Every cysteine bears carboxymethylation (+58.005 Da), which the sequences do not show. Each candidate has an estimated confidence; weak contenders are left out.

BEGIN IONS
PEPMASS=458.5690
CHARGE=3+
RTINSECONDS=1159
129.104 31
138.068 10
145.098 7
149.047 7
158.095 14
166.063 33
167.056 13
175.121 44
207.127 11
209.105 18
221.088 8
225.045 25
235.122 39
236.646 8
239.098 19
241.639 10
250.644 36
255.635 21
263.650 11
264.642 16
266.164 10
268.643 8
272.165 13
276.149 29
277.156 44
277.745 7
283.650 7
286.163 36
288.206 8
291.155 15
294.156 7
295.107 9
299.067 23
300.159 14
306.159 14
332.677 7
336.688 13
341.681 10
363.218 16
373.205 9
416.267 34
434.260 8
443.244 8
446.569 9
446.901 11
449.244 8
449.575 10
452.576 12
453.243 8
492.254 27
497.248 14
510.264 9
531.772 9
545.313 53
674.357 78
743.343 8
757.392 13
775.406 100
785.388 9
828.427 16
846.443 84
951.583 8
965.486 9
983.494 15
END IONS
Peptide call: (+27.99)-HKPHATEEQLR
Probability: 0.90
Calculated monoisotopic mass: 1372.6848 Da; Cleavages seen: 10 of 10; Precursor neutral mass: 1372.685 Da
Ions assigned: 138.07 = a1 | 158.10 = y1-NH3 | 166.06 = b1 | 175.12 = y1 | 207.13 = int. PH-CO | 209.11 = int. HA | 235.12 = int. PH | 255.64 = b4-H2O^2+ | 264.64 = b4^2+ | 266.16 = a2 | 276.15 = b2-H2O | 288.21 = y2 | 291.16 = b5-H2O^2+ | 294.16 = b2 | 300.16 = b5^2+ | 306.16 = int. PHA | 341.68 = b6-H2O^2+ | 363.22 = a3 | 373.21 = b3-H2O | 416.27 = y3 | 452.58 = prec-H2O^3+ | 492.25 = y8^2+ | 510.26 = b4-H2O | 531.77 = y9-H2O^2+ | 545.31 = y4 | 674.36 = y5 | 757.39 = y6-H2O | 775.41 = y6 | 828.43 = y7-H2O | 846.44 = y7 | 965.49 = y8-H2O | 983.49 = y8

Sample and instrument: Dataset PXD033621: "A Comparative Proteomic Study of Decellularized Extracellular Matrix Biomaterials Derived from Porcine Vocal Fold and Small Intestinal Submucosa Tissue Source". Sample origin: Sus scrofa. Enzyme: trypsin. The mass spectrometer used for acquisition was Orbitrap Fusion.